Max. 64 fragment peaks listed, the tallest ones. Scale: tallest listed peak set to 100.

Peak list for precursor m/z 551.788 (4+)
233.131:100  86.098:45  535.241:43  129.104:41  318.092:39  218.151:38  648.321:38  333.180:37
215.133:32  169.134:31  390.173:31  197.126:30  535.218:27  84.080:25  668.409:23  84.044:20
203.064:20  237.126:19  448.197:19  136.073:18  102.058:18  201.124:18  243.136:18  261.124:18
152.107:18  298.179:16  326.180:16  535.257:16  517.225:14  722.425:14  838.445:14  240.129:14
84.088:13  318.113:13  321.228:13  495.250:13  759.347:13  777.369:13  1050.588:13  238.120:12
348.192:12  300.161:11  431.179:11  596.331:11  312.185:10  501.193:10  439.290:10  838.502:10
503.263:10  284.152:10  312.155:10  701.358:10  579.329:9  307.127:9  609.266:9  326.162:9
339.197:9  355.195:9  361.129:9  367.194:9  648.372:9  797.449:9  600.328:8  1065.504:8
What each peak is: y2+ at 218.151, y3+ at 333.180, y4+ at 448.197, y5+ at 535.241, y6+ at 648.321, y7+ at 777.369, b2+ at 261.124, b3+ at 390.173, b4+ at 503.263, y1-H2O+ at 129.104, y2-NH3+ at 201.124, y4-NH3+ at 431.179, y5-H2O+ at 517.225, y7-H2O+ at 759.347, a2+ at 233.131, imm. E-H2O at 84.044, imm. K-NH3 at 84.080, imm. L/I at 86.098
Top candidate: M(+15.99)IEIEKPKIETVEISDDAK, almost certain
Modifications: oxidation on M1
Formula: C95H162N22O35S
Calculated mass: 2203.1294 Da
Bonds covered: 9 of 18
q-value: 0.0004
Protein: DNA-directed RNA polymerase subunit alpha (rpoA, P20429)
Protein positions: 1-19
Species: Bacillus subtilis
Measured neutral mass: 2203.123 Da
Order not shown by the fragments: M1-I2, E5-V12, A18-K19

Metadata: The sample was obtained from Bacillus subtilis. Proteolysis: trypsin. The instrument was TripleTOF 5600.